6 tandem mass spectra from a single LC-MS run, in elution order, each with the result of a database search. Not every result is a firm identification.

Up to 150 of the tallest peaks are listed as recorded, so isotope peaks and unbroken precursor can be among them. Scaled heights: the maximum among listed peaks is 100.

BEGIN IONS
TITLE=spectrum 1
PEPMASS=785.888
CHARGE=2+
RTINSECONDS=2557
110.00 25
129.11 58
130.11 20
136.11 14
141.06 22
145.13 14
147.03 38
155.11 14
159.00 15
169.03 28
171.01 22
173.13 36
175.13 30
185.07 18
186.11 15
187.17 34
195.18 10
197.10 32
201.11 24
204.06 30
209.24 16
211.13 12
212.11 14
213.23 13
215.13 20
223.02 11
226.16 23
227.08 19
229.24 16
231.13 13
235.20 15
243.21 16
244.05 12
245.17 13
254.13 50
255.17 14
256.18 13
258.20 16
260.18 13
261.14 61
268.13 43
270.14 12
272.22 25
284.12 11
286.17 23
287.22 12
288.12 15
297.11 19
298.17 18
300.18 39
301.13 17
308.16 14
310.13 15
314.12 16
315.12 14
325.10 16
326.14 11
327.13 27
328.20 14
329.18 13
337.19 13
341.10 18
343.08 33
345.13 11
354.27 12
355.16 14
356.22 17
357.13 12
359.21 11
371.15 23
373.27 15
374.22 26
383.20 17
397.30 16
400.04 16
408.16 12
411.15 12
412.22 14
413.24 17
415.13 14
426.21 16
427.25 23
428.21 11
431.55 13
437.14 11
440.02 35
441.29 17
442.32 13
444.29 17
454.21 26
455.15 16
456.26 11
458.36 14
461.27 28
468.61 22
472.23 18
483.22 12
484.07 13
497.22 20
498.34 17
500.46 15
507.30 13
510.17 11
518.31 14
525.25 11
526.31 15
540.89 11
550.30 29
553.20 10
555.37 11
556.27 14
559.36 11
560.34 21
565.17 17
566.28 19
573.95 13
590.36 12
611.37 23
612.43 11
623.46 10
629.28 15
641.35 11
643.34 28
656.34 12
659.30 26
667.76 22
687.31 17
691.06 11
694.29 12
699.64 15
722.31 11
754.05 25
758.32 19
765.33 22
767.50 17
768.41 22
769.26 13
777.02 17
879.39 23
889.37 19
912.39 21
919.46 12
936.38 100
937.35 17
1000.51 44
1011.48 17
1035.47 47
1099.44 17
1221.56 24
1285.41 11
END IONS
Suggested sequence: ATLGEVGNAEH[+57.0215]M[+15.9949]LR, 0.75
What each peak is:
  145.13 a2
  155.11 b2-H2O
  173.13 b2
  175.13 y1
  258.20 a3
  268.13 b3-H2O
  286.17 b3
  288.12 y2
  343.08 b4
  444.29 a5
  454.21 b5-H2O
  472.23 b5
  629.28 y4
  758.32 y5
  777.02 precursor-H2O^2
  1000.51 y8
  1099.44 y9

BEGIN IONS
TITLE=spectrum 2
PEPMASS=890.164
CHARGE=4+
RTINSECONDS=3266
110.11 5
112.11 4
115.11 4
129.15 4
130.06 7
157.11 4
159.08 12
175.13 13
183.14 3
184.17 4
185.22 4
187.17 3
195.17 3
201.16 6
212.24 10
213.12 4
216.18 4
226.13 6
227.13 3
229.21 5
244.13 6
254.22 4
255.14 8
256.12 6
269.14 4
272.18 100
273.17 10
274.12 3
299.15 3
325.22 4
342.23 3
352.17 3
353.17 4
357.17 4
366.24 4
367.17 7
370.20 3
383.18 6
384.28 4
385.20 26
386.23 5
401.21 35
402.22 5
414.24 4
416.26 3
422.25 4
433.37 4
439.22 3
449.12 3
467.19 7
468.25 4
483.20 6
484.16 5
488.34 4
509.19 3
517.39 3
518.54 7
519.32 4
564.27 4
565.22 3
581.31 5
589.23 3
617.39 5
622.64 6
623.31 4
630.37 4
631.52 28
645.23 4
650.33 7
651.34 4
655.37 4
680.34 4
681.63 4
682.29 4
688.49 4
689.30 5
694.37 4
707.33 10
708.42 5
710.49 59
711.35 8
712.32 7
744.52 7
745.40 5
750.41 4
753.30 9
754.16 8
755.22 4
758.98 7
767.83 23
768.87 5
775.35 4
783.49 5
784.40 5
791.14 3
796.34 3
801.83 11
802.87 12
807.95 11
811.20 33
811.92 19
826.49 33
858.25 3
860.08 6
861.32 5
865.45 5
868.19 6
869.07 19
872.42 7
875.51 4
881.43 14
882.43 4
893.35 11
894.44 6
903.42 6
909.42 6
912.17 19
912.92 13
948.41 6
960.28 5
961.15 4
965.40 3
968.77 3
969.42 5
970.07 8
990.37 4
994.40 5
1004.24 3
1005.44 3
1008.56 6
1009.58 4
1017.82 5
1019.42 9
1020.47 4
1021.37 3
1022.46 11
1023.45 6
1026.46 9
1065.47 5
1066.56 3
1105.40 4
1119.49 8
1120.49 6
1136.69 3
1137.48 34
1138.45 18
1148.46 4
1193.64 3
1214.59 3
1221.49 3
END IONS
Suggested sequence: EVRPPAGWEDPNGTNNSDSN[+0.9840]GTPQAPRPVDEPR, 0.85
Residues the ladder does not order: E1-R3, P4-A6, P11-T14, N15-S17, D18-S19, G21-T22, P23-A25, P26-D30
What each peak is:
  159.08 immonium W
  175.13 y1
  272.18 y2
  383.18 y3-H2O
  385.20 b3
  386.23 b3 iso1
  401.21 y3
  402.22 y3 iso1
  631.52 y11^2
  650.33 b6
  707.33 b7
  708.42 b7 iso1
  710.49 y13^2
  767.83 y14^2
  801.83 b15-H2O^2 or y23-H2O^3
  807.95 y23^3
  811.20 b15^2 or y15^2
  869.07 y16^2
  893.35 b8
  894.44 b8 iso1
  965.40 y8
  1019.42 y9-NH3
  1020.47 y9-NH3 iso1
  1022.46 b9
  1023.45 b9 iso1
  1026.46 y19^2
  1137.48 b10
  1138.45 b10 iso1

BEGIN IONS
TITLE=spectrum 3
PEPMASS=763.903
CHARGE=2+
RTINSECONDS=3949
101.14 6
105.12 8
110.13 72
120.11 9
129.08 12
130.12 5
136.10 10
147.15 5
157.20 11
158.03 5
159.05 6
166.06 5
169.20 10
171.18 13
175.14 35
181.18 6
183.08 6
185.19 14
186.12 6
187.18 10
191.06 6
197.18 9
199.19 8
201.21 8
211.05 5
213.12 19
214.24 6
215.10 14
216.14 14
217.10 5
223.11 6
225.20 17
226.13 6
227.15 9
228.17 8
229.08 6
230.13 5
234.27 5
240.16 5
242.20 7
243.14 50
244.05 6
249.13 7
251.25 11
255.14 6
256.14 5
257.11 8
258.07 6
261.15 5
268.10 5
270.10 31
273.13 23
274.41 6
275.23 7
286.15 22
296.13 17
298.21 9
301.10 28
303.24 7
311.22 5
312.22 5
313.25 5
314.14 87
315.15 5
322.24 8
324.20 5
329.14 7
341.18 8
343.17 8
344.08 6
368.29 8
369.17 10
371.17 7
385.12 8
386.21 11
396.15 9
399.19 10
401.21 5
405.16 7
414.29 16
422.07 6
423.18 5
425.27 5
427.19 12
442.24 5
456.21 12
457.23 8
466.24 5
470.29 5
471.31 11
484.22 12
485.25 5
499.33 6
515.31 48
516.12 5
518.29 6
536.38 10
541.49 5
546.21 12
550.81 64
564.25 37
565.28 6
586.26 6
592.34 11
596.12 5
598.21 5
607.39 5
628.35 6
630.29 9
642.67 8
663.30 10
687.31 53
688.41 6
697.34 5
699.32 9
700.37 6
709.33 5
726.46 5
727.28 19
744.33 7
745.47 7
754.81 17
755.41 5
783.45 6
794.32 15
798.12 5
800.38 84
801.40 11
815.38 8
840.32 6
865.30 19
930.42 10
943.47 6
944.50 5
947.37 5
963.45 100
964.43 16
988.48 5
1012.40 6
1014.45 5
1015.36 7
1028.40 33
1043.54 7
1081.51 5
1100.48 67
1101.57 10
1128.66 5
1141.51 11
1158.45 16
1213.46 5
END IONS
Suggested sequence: [+42.0106]-AEAIHYIGDLVQR, 0.75
What each peak is:
  110.13 immonium H
  136.10 immonium Y
  175.14 y1
  215.10 a2
  243.14 b2
  286.15 a3 or y2-NH3
  296.13 b3-H2O
  303.24 y2
  314.14 b3
  399.19 a4
  427.19 b4
  515.31 y4
  516.12 y4 iso1
  546.21 b5-H2O
  550.81 y9^2
  564.25 b5
  565.28 b5 iso1
  630.29 y5
  687.31 y6
  688.41 y6 iso1
  699.32 a6
  709.33 b6-H2O
  727.28 b6
  754.81 precursor-H2O^2
  783.45 y7-NH3
  800.38 y7
  801.40 y7 iso1
  840.32 b7
  963.45 y8
  964.43 y8 iso1
  1012.40 b9
  1100.48 y9
  1101.57 y9 iso1

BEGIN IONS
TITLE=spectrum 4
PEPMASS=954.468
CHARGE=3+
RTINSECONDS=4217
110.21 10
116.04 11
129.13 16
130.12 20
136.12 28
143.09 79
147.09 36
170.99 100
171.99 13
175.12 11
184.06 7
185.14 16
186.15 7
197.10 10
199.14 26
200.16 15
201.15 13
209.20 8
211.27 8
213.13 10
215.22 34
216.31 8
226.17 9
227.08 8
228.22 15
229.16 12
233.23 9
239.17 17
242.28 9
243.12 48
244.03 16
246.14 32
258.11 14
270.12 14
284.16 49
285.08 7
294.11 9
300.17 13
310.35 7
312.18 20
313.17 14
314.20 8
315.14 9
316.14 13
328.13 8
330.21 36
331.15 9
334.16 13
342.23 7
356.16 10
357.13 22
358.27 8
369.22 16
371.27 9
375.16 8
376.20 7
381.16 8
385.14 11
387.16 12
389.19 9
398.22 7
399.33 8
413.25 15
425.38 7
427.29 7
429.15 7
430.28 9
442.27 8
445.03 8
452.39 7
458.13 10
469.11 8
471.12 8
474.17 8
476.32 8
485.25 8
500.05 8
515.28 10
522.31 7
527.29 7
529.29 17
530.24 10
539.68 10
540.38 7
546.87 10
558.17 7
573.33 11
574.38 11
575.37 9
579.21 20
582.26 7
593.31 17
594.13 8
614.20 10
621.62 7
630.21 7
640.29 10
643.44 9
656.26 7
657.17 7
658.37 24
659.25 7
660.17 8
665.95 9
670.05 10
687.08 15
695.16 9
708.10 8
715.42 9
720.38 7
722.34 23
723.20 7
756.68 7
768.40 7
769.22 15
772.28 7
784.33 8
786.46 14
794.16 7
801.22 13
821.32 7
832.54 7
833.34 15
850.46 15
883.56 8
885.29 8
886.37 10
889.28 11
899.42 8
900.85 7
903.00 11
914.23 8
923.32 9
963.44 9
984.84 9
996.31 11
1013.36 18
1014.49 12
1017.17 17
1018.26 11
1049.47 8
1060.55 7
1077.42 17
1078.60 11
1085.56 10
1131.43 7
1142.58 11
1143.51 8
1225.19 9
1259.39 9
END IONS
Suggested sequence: AVIESENSAERDQLLENLQEGM[+15.9949]E[+14.0157]VK, 0.85 / AVIESENSAERDQLLENLQE[+14.0157]GM[+15.9949]EVK, 0.05
Residues the ladder does not order: A1-V2, S5-Q13, L14-E16, G21-M22
What each peak is for the leading candidate:
  143.09 a2
  147.09 y1
  170.99 b2
  246.14 y2
  284.16 b3
  389.19 y3
  413.25 b4
  593.31 y5
  594.13 y5 iso1
  715.42 b13^2
  722.34 y6
  723.20 y6 iso1
  833.34 y7-NH3
  850.46 y7
  963.44 y8
  1077.42 y9
  1078.60 y9 iso1
  1225.19 y21^2

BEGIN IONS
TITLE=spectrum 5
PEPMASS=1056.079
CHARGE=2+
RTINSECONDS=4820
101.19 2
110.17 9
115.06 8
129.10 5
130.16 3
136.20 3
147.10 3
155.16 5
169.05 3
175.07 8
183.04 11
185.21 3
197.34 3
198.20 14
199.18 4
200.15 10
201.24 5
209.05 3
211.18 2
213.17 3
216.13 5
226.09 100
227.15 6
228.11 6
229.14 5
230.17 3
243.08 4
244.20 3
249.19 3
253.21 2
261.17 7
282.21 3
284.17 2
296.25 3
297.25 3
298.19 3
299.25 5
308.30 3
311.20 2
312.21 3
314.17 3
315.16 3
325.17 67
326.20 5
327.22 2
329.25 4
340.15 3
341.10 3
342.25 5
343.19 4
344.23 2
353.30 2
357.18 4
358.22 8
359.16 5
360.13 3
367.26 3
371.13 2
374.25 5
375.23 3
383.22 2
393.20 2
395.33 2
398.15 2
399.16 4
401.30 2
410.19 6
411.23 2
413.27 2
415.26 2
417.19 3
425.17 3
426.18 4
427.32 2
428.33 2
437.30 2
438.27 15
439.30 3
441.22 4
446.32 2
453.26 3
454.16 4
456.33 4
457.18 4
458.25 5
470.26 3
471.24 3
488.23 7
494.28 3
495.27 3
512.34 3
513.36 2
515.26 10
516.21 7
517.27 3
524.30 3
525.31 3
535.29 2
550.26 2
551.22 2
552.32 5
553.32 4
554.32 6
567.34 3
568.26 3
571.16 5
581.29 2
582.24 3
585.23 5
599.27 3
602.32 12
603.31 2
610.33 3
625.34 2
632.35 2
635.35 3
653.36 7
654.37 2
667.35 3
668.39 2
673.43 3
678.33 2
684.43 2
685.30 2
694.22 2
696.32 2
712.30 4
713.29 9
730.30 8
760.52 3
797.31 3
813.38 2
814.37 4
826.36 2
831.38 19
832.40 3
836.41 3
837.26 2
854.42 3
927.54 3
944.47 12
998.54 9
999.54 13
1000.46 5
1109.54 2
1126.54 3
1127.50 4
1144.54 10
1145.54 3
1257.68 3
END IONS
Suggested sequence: [+26.0157]-AQVINTNSLSLLTQNNLNK, 0.90
Residues the ladder does not order: A1-Q2, N7-S8, S10-L11
What each peak is:
  129.10 y1-H2O
  147.10 y1
  198.20 a2
  209.05 b2-NH3
  226.09 b2
  243.08 y2-H2O
  261.17 y2
  297.25 a3
  325.17 b3
  357.18 y3-NH3
  374.25 y3
  438.27 b4
  439.30 b4 iso1
  470.26 y4-H2O
  488.23 y4
  524.30 a5
  535.29 b5-NH3
  552.32 b5
  585.23 y5-NH3
  602.32 y5
  603.31 y5 iso1
  625.34 a6
  635.35 b6-H2O
  653.36 b6
  654.37 b6 iso1
  712.30 y6-H2O
  713.29 y6-NH3
  730.30 y6
  813.38 y7-H2O
  814.37 y7-NH3
  831.38 y7
  832.40 y7 iso1
  836.41 b8-H2O
  854.42 b8
  944.47 y8
  998.54 y18-H2O^2
  1144.54 y10
  1145.54 y10 iso1
  1257.68 y11

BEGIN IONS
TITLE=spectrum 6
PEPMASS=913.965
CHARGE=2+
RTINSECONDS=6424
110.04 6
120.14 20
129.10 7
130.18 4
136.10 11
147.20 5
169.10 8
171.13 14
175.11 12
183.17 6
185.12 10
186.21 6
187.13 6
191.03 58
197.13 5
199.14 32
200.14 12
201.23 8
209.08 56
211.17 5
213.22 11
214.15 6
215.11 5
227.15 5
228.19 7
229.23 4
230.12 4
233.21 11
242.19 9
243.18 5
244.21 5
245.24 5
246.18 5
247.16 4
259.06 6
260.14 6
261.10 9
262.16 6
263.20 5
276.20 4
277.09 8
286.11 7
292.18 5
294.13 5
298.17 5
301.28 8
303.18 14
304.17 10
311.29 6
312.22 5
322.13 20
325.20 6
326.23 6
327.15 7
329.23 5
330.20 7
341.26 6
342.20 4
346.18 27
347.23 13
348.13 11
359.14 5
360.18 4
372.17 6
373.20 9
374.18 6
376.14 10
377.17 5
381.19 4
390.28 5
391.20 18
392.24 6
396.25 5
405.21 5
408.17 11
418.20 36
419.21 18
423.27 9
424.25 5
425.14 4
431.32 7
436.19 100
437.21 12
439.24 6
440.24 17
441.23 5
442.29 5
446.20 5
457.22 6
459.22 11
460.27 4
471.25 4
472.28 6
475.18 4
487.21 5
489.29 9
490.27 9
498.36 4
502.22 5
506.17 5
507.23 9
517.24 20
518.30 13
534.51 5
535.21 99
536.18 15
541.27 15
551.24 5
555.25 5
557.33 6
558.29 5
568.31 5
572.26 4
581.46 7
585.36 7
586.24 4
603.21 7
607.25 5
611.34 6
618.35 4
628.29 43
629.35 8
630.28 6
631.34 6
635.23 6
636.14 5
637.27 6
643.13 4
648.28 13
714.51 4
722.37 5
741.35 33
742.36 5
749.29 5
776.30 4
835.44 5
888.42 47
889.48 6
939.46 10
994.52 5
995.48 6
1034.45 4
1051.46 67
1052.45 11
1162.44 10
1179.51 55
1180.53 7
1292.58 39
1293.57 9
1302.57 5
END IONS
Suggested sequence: EGLNVLQYFISTHGAR plus a sodium ion in place of a proton (+21.982 Da), site not determined, 0.90
What each peak is:
  110.04 immonium H
  120.14 immonium F
  136.10 immonium Y
  175.11 y1
  191.03 b2-H2O
  209.08 b2
  286.11 y3-NH3
  294.13 a3
  303.18 y3
  322.13 b3
  408.17 a4
  418.20 b4-H2O
  423.27 y4-NH3
  436.19 b4
  437.21 b4 iso1
  440.24 y4
  441.23 y4 iso1
  507.23 a5
  517.24 b5-H2O
  535.21 b5
  536.18 b5 iso1
  541.27 y5
  628.29 y6
  629.35 y6 iso1
  631.34 b6-NH3
  648.28 b6
  741.35 y7
  742.36 y7 iso1
  776.30 b7
  888.42 y8
  889.48 y8 iso1
  939.46 b8
  1034.45 y9-NH3
  1051.46 y9
  1052.45 y9 iso1
  1179.51 y10
  1180.53 y10 iso1
  1292.58 y11
  1293.57 y11 iso1

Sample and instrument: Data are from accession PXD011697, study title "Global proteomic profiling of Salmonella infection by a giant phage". Source organism: Salmonella phage SPN3US. Recorded for this sample: material: cells; medium: M9CA medium with glucose. The proteins were cleaved with trypsin. Instrument for these spectra: Orbitrap Fusion Lumos. Expect fragment mass errors of up to 0.5 m/z.